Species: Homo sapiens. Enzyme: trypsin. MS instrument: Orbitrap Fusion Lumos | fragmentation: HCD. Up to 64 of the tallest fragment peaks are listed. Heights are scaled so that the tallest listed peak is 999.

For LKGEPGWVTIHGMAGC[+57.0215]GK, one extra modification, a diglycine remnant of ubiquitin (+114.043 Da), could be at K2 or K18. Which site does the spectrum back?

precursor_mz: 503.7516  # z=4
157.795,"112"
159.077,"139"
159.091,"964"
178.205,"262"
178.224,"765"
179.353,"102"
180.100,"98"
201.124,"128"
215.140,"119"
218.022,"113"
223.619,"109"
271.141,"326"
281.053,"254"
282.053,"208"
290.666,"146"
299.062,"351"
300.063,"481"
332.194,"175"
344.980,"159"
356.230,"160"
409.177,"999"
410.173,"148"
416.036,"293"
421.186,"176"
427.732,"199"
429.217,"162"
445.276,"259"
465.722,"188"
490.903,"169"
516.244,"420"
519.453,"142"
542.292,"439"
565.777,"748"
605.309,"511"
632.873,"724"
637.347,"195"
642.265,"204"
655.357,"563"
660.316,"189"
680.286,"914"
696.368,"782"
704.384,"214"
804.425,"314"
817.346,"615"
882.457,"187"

The modification must be on K2, not on K18, to fit y8++ at 409.177, y7+ at 680.286 and b6+ at 696.368. Localized to K2: LK[+114.0429]GEPGWVTIHGMAGC[+57.0215]GK.

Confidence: almost certain, 99%
Marked peaks: {"Imm-W": 159.091, "internal-VT": 201.124, "internal-TI": 215.140, "b2+": 356.230, "y8++": 409.177, "y4+": 421.186, "y9++": 465.722, "y14+++": 490.903, "y10++": 516.244, "b4+": 542.292, "y11++": 565.777, "y7+": 680.286, "b6+": 696.368, "y8+": 817.346, "b7+": 882.457}